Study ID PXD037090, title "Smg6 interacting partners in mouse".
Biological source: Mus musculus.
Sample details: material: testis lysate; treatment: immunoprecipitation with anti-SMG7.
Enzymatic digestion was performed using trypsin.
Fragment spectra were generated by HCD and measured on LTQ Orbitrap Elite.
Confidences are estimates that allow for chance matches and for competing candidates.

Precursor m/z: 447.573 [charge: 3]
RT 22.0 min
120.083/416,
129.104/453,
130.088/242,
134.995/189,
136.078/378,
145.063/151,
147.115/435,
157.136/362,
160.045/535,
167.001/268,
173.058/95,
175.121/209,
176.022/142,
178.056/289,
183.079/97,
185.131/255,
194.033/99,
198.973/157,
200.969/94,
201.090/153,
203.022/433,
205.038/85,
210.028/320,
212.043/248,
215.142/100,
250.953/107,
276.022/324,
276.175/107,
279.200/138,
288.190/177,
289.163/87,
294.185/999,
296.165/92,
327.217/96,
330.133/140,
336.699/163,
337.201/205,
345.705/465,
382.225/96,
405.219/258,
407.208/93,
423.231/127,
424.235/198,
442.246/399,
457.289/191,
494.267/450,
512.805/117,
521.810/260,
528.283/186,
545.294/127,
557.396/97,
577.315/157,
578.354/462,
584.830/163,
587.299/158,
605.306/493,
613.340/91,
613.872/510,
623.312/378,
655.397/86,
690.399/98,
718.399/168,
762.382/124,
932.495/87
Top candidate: DGIRYLEAEFK, 90%
Modifications: none | Chemical formula: C61H93N15O19 | Calculated mass: 1339.6772 Da | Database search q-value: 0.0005 | Order not shown by the fragments: none
Peak assignments:
- 294.185: y2
- 605.306: b5
- 129.104: y1-H2O
- 494.267: y4
- 147.115: y1
- 120.083: immonium F
- 442.246: b4
- 136.078: immonium Y
- 623.312: y5
- 405.219: y3-H2O
- 130.088: y1-NH3
- 424.235: b4-H2O
- 528.283: y8++
- 718.399: b6
- 584.830: y9++
- 587.299: b5-H2O
- 577.315: a5
- 145.063: a2
- 330.133: internal EAE
- 423.231: y3
- 276.175: y2-H2O
- 690.399: a6
- 327.217: internal GIR
- 173.058: b2
- 613.340: y10++